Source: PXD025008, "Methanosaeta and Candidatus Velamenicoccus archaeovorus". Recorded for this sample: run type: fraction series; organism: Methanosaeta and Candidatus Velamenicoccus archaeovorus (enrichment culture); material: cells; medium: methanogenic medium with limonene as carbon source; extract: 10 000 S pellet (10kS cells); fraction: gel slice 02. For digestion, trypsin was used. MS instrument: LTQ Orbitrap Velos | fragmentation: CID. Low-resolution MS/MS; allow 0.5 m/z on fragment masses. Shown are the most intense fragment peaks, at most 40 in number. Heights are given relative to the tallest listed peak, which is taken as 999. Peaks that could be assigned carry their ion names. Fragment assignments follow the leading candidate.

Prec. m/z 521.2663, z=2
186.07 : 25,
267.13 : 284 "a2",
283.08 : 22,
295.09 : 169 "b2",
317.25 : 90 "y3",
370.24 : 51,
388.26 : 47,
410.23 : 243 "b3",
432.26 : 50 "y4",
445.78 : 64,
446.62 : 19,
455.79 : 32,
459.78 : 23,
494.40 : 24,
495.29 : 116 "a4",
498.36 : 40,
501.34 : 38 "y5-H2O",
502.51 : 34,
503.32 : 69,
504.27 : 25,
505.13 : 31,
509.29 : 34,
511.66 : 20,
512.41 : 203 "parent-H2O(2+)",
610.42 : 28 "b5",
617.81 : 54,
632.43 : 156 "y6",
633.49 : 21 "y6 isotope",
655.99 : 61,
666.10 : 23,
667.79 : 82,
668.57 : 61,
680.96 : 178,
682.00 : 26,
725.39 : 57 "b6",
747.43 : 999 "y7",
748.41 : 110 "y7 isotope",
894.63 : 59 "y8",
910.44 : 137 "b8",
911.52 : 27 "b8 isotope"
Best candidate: FFDISDGKI (99%)
PTMs: none
Precursor error: +0.2 ppm
Explained intensity: 73%
Backbone bonds with an ion: 6 of 8
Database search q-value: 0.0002
Observed mass: 1040.518 Da
Residues whose order the peaks leave open: I4-S5, G7-K8